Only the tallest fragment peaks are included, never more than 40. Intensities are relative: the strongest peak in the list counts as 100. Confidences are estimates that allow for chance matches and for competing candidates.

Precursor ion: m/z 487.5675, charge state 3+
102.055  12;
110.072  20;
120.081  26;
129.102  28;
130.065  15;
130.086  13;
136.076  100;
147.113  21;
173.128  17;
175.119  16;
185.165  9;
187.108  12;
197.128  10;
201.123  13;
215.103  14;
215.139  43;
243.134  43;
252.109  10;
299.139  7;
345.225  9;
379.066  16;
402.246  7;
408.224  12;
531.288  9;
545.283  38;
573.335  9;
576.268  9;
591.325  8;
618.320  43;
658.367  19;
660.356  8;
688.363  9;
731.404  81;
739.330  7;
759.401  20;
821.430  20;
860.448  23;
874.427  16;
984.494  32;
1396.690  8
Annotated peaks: 147.113 -> y1 | 408.224 -> y3 | 545.283 -> y4 | 658.367 -> y5 | 821.430 -> y6 | 984.494 -> y7 | 129.102 -> y1-H2O | 130.086 -> y1-NH3 | 576.268 -> b5-CH4SO | 739.330 -> b6-CH4SO | 102.055 -> E immonium | 110.072 -> H immonium | 120.081 -> F immonium | 136.076 -> Y immonium
First choice: M[+15.9949]ETVYYIHNFK
How sure: almost certain, 99%
PTMs: oxidation on M1; Molecular formula: C68H97N15O19S; Mass error: +0.1 ppm; Backbone bonds with an ion: 6 of 10; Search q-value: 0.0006

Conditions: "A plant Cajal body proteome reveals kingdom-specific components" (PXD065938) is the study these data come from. This sample is of Nicotiana benthamiana origin. Experimental condition: material: leaf; extract: streptavidin-enriched biotinylated proteins; treatment: biotin labelling; method: Q Exactive HF, top7; pooled peak list. The peptides result from digestion with trypsin. Multiply charged fragments may be listed at their singly charged m/z, since the data were charge-deconvoluted.